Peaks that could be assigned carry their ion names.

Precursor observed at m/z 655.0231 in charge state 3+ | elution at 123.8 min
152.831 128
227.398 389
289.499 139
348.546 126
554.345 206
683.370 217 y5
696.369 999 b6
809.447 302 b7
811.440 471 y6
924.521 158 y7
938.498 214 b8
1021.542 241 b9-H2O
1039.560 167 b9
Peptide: AIREPEIETIQEFFLK
Assignment confidence: highly likely, 90%
Mods: none
Molecular formula: C91H143N21O27
Precursor mass error: +0.6 ppm
Bonds covered: 6 of 15
Source protein: Uncharacterized protein (SPD_0714, A0A0H2ZM10)
Neutral mass: 1962.047 Da
Order not fixed by the main ion series: A1-E6, E12-K16

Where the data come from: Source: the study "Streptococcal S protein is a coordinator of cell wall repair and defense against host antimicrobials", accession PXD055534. In terms of species, the sample is from Streptococcus pneumoniae D39. Conditions of this sample: strain: D39; material: cell lysate; medium: C+Y medium; time: exponential phase (OD600 0.2); extract: GFP-Trap pull-down. The sample was digested using trypsin. These spectra were measured on Orbitrap Exploris 480.